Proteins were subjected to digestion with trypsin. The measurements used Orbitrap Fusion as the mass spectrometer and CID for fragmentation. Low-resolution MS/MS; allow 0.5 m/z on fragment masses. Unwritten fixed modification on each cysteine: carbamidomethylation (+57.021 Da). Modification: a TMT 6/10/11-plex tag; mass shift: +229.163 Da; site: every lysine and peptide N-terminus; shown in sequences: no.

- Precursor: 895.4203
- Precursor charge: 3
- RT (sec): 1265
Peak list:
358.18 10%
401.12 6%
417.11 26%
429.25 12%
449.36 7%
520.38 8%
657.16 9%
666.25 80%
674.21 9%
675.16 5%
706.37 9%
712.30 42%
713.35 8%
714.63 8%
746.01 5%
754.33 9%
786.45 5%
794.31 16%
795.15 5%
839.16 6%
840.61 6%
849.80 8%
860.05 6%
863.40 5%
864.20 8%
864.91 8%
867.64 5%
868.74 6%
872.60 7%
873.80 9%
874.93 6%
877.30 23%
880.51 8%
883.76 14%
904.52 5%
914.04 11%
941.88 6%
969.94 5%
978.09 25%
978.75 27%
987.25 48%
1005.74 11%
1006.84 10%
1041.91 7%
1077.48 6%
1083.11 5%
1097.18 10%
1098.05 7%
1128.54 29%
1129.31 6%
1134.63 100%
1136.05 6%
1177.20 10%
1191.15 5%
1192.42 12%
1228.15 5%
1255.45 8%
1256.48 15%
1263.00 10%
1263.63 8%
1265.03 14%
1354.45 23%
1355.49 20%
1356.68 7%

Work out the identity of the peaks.
mz,ion
417.11,y3
674.21,y6
666.25,y11 2+
794.31,y14 2+
987.25,y18 2+
1128.54,y21 2+
1192.42,y23 2+
358.18,b2
429.25,b3
712.30,b6
1354.45,b13
877.30,b16 2+
1005.74,b18 2+
1134.63,b21 2+
1255.45,b23 2+
657.16,y6-NH3
849.80,y15-H2O 2+
914.04,y17-H2O 2+
978.09,y18-H2O 2+
401.12,a3
675.16,y6 13C
713.35,b6 13C
1355.49,b13 13C

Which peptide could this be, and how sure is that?
#1 AGAPADQGAEAADNQREEAADNQR (0.99)